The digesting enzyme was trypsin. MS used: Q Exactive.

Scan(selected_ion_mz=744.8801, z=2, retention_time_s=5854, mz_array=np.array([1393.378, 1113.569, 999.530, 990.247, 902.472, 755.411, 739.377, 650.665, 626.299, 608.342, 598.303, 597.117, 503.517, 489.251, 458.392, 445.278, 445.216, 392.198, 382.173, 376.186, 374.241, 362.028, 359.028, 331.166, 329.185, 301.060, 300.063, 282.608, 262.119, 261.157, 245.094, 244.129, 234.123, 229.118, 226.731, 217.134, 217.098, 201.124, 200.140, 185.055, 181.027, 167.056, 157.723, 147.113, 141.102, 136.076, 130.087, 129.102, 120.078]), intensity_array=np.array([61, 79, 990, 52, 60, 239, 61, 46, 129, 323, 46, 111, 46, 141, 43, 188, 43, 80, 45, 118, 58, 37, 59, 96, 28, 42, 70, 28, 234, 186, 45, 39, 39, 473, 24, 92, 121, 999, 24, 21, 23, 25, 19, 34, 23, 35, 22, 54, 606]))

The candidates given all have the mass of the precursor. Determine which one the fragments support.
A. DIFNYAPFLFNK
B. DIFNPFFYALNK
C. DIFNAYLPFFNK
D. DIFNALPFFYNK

(B)
How many b and y ions does each candidate match? 6 for A, 11 for B, 6 for C and 6 for D.

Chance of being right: 0.99
Labelled peaks: y1-H2O 129.102 | y1-NH3 130.087 | immonium Y 136.076 | y1 147.113 | a2 201.124 | b2 229.118 | FN-CO internal 234.123 | y2-NH3 244.129 | y2 261.157 | FN internal 262.119 | y3 374.241 | b3 376.186 | PFF internal 392.198 | y4 445.278 | y5 608.342 | PFFYA internal 626.299 | y6 755.411 | y7 902.472 | y8 999.530 | y9 1113.569